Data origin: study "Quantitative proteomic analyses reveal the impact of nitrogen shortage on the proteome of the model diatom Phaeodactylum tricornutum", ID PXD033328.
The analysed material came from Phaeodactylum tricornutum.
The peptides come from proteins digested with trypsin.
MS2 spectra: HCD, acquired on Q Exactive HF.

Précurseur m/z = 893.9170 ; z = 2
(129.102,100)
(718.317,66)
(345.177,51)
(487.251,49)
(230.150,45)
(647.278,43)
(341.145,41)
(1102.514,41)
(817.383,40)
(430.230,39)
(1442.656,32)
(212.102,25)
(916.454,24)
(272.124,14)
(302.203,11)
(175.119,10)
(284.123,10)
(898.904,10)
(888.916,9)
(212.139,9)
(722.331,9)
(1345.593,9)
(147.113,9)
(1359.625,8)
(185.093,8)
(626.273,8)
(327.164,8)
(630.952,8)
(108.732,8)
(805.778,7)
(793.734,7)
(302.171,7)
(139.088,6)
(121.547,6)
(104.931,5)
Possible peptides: {"TKDPNEGEVVAC[+57.0215]GPGEK": 0.99}
PTMs: carbamidomethylation on C12 | Molecular formula: C73H119N21O29S | Precursor error: -0.5 ppm | Bonds covered: 11 of 16 | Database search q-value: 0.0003 | Protein match: Uncharacterized protein (PTTT1_LOCUS29696, A0A8J9S7N3) | Residues: 33-49 | Neutral mass: 1785.819 Da
Peaks accounted for:
- y1-H2O, 129.102
- y1, 147.113
- PN internal, 212.102
- b2-H2O, 212.139
- b2, 230.150
- PGE internal, 284.123
- b3-H2O, 327.164
- PNE internal, 341.145
- b3, 345.177
- y4, 430.230
- y5, 487.251
- PNEGEV internal, 626.273
- y6, 647.278
- y7, 718.317
- y8, 817.383
- y9, 916.454
- y11, 1102.514
- y13, 1345.593
- y14, 1442.656